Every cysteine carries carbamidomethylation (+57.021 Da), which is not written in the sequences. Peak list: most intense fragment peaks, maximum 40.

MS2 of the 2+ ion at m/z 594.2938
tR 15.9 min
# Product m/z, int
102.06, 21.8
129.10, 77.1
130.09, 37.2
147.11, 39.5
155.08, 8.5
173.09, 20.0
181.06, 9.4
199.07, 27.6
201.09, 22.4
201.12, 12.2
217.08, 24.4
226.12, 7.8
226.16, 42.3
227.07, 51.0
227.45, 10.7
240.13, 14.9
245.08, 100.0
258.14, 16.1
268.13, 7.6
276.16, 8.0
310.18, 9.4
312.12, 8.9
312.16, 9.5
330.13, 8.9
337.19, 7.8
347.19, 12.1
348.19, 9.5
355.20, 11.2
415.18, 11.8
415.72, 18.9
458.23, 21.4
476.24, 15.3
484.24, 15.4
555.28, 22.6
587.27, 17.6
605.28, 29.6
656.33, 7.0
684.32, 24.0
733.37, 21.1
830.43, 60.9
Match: EDIPKEEAEK
Match probability: 0.99
Modifications: none; Chemical formula: C50H82N12O21; Calculated monoisotopic mass: 1186.5717 Da; Matched intensity: 84%; Protein: GM03767p (mRpL12, Q9VSR5); Location: 158-167; Neutral mass: 1186.573 Da; Stretches of unproven order: E1-D2
Assignments:
* 102.06 = a1
* 129.10 = y1-H2O
* 130.09 = y1-NH3
* 147.11 = y1
* 173.09 = int EA-CO
* 201.09 = int EA
* 217.08 = a2
* 226.16 = int PK
* 227.07 = b2-H2O
* 245.08 = b2
* 258.14 = y2-H2O
* 276.16 = y2
* 312.12 = int EEA-H2O
* 330.13 = int EEA
* 337.19 = int PKE-H2O
* 347.19 = y3
* 355.20 = int PKE
* 415.72 = y7^2
* 458.23 = y4-H2O
* 476.24 = y4
* 484.24 = int PKEE
* 555.28 = int PKEEA
* 587.27 = y5-H2O
* 605.28 = y5
* 684.32 = int PKEEAE
* 733.37 = y6
* 830.43 = y7

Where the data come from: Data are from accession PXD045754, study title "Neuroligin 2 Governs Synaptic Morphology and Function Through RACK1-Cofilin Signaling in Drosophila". Taxonomy: Drosophila melanogaster. Conditions of this sample: extract: affinity pull-down. Enzymatic digestion was performed using trypsin. The mass spectrometer used was Q Exactive, with HCD as the fragmentation method.